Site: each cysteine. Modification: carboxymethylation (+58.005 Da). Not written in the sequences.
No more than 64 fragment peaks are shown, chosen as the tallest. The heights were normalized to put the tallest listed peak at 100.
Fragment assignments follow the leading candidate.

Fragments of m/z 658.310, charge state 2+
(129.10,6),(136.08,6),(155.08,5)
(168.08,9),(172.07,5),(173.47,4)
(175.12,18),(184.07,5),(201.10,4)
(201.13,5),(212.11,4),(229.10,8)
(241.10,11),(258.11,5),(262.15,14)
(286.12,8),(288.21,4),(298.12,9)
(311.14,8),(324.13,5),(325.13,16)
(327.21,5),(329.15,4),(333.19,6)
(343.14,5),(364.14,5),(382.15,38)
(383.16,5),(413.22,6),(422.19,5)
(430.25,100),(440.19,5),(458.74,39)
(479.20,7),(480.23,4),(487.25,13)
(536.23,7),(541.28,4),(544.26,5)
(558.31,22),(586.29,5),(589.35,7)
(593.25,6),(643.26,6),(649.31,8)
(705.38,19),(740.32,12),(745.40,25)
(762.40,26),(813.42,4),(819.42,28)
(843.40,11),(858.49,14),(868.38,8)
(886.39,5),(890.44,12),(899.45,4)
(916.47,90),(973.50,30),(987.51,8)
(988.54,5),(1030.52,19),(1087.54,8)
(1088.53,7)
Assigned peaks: 175.12 [y1 +R]; 262.15 [y2 +S]; 333.19 [y3 +A]; 430.25 [y4 +P]; 558.31 [y5 +Q]; 705.38 [y6 +F]; 762.40 [y7 +G]; 819.42 [y8 +G]; 916.47 [y9 +P]; 458.74 [y9++]; 973.50 [y10 +G]; 487.25 [y10++]; 1030.52 [y11 +G]; 1087.54 [y12 +G]; 172.07 [b3 +GGG]; 229.10 [b4 +G]; 286.12 [b5 +G]; 343.14 [b6 +G]; 886.39 [b12]; 413.22 [y4-NH3]; 541.28 [y5-NH3]; 899.45 [y9-NH3]; 325.13 [b6-H2O]; 382.15 [b7-H2O]; 479.20 [b8-H2O]; 536.23 [b9-H2O]; 593.25 [b10-H2O]; 740.32 [b11-H2O]; 868.38 [b12-H2O]; 201.10 [a4]; 649.31 [prec-H2O++]; 155.08 [internal GP]; 212.11 [internal GGP]
Peptide call: GGGGGGGPGGFQPASR (near certain)
Modified residues: none
Intensity explained: 73%
Bond coverage: 13 of 15
Order not shown by the fragments: none

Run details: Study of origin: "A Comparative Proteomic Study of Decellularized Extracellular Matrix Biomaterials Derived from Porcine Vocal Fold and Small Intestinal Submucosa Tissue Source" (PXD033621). Sampled organism(s): Sus scrofa. Sample conditions: material: small intestinal submucosa; treatment: decellularized (commercial). Proteins were proteolysed with trypsin. The experiment used Orbitrap Fusion as its mass spectrometer.